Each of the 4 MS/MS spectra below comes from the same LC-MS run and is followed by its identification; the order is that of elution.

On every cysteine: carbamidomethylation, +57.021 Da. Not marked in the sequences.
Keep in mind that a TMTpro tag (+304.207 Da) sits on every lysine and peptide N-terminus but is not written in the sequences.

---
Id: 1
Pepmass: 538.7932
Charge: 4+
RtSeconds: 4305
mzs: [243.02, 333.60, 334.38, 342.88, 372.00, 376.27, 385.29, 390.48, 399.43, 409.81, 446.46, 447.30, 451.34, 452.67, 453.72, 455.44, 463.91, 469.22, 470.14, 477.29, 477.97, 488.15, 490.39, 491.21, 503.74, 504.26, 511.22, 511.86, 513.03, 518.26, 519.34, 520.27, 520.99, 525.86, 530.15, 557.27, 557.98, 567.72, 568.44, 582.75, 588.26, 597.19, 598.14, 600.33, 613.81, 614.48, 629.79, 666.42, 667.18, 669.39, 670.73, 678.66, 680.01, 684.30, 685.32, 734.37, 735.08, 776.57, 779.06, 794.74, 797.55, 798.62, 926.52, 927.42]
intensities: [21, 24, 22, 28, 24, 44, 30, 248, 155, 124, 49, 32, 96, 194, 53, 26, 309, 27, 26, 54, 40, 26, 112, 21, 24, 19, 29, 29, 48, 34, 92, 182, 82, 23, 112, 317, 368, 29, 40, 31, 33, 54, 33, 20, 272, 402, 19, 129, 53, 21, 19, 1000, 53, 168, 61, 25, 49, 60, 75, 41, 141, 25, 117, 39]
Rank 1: YESLELCRPVLQQGR - 0.99
PTMs: only the fixed ones
Calculated mass: 2151.1431 Da
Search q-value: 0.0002
Precursor neutral mass: 2151.144 Da
Order not fixed by the main ion series: Y1-E2, P9-V10, Q12-R15
Assigned peaks: 678.66 y11^2 or b8^2, 557.27 y9^2, 463.91 b5^2, 613.81 y10^2, 452.67 y11^3, 520.27 b6^2, 684.30 b3, 399.43 y7^2, 797.55 y7 or b4, 666.42 b3-H2O, 409.81 y10^3, 926.52 b5, 490.39 y12^3, 519.34 y13^3, 685.32 b3 iso1, 776.57 b10^2, 477.29 y8^2, 735.08 y12^2, 927.42 b5 iso1, 488.15 y4

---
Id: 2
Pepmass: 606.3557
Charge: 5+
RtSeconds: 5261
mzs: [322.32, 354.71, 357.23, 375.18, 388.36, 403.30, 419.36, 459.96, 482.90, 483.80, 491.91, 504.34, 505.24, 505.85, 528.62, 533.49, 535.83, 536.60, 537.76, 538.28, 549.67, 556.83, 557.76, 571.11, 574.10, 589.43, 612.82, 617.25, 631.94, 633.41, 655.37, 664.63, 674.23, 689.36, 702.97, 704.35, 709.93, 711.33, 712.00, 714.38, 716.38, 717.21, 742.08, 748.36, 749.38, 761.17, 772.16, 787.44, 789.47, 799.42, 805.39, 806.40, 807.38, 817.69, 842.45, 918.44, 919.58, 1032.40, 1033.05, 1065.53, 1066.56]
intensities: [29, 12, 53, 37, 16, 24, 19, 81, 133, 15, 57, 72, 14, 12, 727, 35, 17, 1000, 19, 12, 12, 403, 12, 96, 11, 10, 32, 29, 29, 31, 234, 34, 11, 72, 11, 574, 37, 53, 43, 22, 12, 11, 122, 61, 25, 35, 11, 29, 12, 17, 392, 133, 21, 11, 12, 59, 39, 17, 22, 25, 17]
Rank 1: NLKPIKPMQFLGDEETVR - 0.99
PTMs: only the fixed ones
Calculated mass: 3026.7408 Da
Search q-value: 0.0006
Precursor neutral mass: 3026.742 Da
Order not fixed by the main ion series: N1-K3, P4-K6, P7-Q9, T16-R18
Assigned peaks: 704.35 b10^3, 805.39 y7, 655.37 b9^3, 806.40 y7 iso1, 482.90 b3^2, 742.08 b11^3, 459.96 y8^2, 748.36 y6, 918.44 y8, 357.23 y3-H2O, 711.33 y12^2, 919.58 y8 iso1, 375.18 y3, 533.49 y9^2, 633.41 y5, 787.44 y7-H2O, 1065.53 y9, 749.38 y6 iso1, 403.30 y7^2, 1066.56 y9 iso1

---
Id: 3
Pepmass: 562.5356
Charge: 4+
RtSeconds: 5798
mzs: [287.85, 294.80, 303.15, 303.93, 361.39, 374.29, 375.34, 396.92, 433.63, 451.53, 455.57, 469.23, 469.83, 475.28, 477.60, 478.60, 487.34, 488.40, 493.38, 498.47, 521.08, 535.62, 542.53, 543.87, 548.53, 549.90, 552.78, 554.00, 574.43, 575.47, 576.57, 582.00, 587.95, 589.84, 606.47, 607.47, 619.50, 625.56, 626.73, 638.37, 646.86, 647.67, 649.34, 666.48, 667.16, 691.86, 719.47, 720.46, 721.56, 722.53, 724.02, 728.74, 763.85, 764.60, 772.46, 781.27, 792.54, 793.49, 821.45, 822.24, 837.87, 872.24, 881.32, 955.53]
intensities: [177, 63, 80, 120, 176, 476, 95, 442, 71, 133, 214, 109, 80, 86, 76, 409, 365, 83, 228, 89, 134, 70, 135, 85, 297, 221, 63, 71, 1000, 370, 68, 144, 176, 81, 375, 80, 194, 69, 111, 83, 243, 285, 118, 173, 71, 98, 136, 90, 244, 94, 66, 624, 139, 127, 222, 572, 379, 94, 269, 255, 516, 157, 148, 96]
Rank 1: TSIDAYDNFDNISLAQR - 0.99
PTMs: only the fixed ones
Calculated mass: 2246.1140 Da
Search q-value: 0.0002
Precursor neutral mass: 2246.113 Da
Order not fixed by the main ion series: T1-S2, D7-F9, Q16-R17
Assigned peaks: 574.43 y5, 728.74 y12^2, 781.27 b11^2, 837.87 b12^2, 374.29 y3, 396.92 b5^2, 792.54 b5, 606.47 b3, 575.47 y5 iso1, 487.34 y4, 821.45 y14^2, 721.56 b4, 646.86 y11^2, 493.38 b2, 287.85 y5^2, 666.48 b9^2, 763.85 y13^2, 955.53 b6, 375.34 y3 iso1, 793.49 b5 iso1, 722.53 b4 iso1, 488.40 y4 iso1, 303.15 y2, 607.47 b3 iso1, 724.02 b10^2

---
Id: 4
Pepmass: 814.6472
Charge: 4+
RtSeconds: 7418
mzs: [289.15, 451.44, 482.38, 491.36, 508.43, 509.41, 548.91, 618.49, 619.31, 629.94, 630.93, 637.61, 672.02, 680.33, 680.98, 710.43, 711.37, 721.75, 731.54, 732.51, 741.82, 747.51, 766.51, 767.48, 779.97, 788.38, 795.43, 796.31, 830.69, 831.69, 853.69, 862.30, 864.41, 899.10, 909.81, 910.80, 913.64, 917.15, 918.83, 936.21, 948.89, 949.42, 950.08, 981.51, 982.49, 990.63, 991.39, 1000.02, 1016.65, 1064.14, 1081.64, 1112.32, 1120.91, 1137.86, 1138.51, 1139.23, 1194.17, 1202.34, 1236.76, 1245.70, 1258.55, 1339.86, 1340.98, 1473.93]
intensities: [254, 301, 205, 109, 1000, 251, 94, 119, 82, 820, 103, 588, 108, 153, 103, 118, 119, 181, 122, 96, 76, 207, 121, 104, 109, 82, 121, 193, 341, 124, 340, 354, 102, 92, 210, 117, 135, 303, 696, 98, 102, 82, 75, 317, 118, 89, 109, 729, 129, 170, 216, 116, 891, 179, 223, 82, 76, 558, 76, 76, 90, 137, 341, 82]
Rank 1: NESCSVNYTTDFIYQLYSEEGK - 0.99
PTMs: only the fixed ones
Calculated mass: 3254.5575 Da
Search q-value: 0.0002
Precursor neutral mass: 3254.560 Da
Order not fixed by the main ion series: N1-C4, S5-V6, N7-Y8, T10-D11, Y14-Q15
Assigned peaks: 508.43 y2, 1120.91 b16^2, 918.83 b13^2, 637.61 y3, 1202.34 b17^2, 862.30 b12^2, 853.69 y5, 981.51 b6, 451.44 y1, 509.41 y2 iso1, 1138.51 y16^2, 909.81 b13-H2O^2, 1064.14 b15^2, 1016.65 y6, 795.43 b4, 766.51 y4, 618.49 b3-NH3, 982.49 b6 iso1, 491.36 y2-NH3 or b6^2, 864.41 b5-H2O, 948.89 y13^2, 1258.55 b8, 788.38 b11^2, 1245.70 b18^2, 1236.76 b18-H2O^2

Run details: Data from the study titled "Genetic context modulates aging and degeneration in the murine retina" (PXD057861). Organism(s): Mus musculus. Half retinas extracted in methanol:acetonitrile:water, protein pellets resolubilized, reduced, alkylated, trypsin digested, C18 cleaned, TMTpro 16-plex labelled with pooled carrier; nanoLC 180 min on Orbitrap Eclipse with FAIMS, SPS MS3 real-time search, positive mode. Experimental condition: material: retina; mixed conditions: nine mouse strains at 4, 12 and 18 months, both sexes, plus pooled carrier channel. Proteins were digested with trypsin. The instrument was Orbitrap Eclipse, and the fragmentation method was CID. The fragment scans are low resolution (about ±0.5 m/z).